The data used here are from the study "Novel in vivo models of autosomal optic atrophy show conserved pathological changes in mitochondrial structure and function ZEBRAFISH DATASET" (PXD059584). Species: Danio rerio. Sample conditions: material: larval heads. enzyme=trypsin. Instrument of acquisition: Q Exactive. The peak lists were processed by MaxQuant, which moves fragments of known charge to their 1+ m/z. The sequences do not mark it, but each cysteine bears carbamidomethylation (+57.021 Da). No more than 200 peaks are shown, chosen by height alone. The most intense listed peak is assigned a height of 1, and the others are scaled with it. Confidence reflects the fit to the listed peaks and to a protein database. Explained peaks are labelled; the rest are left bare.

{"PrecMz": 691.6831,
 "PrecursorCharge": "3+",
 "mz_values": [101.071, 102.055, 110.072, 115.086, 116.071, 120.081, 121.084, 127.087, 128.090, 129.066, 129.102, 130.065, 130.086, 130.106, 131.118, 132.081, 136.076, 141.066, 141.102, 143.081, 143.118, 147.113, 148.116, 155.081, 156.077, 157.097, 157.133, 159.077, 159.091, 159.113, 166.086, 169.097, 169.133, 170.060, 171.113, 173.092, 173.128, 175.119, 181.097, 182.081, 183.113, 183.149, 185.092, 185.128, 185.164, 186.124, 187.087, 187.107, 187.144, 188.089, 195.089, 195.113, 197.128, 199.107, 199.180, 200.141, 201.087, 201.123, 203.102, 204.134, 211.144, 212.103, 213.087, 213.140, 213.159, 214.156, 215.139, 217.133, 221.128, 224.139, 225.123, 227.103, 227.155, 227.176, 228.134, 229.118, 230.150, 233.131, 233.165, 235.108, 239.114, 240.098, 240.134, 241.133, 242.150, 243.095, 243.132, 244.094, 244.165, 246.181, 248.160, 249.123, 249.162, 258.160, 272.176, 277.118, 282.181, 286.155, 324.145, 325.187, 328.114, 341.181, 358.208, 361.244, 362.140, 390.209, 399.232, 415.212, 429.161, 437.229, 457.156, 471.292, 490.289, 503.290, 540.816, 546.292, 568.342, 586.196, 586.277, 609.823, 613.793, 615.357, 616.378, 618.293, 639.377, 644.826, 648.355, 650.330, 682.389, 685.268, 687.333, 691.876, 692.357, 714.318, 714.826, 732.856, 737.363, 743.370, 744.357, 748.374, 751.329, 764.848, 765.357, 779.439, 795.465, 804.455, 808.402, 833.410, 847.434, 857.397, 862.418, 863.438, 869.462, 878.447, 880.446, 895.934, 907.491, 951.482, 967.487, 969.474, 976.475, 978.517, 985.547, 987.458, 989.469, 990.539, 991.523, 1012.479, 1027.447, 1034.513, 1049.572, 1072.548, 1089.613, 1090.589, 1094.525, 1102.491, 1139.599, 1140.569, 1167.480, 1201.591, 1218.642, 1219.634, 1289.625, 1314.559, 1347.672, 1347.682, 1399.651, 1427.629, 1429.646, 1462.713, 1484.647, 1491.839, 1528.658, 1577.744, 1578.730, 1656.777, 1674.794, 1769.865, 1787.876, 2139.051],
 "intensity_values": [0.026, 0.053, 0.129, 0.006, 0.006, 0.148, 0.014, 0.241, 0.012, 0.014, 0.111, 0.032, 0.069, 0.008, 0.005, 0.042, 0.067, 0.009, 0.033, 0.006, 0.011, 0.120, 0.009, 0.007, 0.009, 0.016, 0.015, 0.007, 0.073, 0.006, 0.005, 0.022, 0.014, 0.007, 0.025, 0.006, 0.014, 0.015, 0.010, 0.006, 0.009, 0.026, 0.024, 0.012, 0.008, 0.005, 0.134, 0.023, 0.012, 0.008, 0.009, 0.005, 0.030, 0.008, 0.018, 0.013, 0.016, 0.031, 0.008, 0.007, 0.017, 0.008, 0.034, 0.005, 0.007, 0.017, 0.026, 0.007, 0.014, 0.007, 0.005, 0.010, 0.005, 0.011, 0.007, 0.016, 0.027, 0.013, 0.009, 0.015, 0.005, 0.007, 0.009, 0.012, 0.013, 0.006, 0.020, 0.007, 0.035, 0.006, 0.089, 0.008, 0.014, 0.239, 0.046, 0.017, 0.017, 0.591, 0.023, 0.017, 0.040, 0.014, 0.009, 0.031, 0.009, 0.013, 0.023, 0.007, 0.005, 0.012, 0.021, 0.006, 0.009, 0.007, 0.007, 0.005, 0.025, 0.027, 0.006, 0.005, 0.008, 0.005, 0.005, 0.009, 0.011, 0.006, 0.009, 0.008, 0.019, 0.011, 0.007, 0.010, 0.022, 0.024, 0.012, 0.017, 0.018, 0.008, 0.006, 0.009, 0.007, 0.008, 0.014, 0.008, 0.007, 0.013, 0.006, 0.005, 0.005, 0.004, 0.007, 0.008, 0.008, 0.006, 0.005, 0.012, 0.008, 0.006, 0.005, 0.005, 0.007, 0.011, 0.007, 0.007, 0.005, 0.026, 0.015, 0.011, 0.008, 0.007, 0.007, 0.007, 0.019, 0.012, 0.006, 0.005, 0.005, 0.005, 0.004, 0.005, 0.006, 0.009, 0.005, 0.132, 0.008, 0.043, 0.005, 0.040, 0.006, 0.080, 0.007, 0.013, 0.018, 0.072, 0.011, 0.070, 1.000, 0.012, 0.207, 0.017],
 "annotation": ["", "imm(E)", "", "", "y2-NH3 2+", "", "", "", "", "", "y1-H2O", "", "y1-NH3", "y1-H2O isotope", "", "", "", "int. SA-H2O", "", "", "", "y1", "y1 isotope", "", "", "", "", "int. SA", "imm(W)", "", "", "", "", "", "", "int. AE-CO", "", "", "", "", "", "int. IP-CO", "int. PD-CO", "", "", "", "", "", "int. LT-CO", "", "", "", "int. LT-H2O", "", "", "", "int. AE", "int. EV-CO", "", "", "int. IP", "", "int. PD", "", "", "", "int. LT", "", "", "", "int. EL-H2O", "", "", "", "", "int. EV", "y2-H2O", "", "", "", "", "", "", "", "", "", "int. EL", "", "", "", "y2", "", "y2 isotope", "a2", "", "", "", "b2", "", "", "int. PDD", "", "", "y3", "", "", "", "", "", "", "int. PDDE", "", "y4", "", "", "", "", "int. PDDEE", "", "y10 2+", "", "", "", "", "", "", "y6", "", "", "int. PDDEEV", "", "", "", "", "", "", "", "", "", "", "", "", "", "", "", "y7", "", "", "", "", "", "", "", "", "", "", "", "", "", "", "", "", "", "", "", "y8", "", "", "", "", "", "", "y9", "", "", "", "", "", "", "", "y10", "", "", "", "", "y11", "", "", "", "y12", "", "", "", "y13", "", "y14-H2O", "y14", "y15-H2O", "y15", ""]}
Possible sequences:
  VWIPDDEEVWRSAELTK, 0.99
Modified residues: none; Backbone bonds with an ion: 14 of 16; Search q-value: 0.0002; From protein: Unconventional myosin-Va (myo5aa, A0AB32TCA0); Residues: 15-31; Protein's organism: Danio rerio; Neutral mass: 2072.027 Da; Order not fixed by the main ion series: V1-W2, S12-A13